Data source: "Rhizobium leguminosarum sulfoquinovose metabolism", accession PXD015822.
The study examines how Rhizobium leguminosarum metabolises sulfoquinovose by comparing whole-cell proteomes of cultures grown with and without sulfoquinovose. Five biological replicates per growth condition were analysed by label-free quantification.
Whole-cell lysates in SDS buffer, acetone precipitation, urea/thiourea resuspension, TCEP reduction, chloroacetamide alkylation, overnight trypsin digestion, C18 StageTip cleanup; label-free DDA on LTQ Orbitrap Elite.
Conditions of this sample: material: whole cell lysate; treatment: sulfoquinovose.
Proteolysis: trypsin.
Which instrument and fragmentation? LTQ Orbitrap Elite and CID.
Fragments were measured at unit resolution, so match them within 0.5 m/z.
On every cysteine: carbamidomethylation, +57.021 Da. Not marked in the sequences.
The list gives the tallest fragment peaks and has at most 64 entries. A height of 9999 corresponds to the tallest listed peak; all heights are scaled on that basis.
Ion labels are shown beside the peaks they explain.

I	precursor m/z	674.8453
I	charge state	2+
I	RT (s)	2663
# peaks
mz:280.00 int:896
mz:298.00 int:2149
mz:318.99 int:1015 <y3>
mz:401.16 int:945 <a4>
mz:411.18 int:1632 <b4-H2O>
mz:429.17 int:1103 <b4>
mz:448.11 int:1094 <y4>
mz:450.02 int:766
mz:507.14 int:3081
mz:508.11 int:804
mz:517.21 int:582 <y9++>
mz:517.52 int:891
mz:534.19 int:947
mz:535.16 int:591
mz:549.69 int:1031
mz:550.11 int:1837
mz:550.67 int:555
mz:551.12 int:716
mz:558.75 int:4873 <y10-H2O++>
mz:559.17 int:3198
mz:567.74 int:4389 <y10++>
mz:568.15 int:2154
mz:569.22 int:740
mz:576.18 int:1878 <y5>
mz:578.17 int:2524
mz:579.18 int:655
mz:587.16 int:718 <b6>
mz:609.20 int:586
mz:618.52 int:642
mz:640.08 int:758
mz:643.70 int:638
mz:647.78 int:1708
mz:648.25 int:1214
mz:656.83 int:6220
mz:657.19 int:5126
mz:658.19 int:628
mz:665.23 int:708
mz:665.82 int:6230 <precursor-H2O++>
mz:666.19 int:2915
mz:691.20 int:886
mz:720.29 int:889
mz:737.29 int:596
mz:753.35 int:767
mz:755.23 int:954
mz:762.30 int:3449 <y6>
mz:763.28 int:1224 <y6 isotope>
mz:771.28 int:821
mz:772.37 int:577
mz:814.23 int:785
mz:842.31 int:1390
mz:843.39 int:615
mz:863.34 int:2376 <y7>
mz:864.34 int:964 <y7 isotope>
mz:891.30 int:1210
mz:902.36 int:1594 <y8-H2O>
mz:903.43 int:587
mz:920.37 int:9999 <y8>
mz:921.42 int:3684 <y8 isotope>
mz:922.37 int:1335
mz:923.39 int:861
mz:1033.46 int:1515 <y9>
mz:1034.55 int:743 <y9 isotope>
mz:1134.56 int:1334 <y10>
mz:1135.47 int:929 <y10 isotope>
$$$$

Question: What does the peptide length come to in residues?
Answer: 12 residues in total.

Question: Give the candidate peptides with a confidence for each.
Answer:
- LTTIGTWQEGSR - 99%

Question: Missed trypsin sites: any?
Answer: There are none.

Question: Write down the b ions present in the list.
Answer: b4 and b6.

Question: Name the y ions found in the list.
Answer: y3, y4, y5, y6, y7, y8, y9 and y10.

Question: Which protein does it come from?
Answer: Riboflavin synthase (A4U53_10310, A0A179B8Y2, Rhizobium leguminosarum), residues 74 to 85; it is shared, with other genes numbering 5.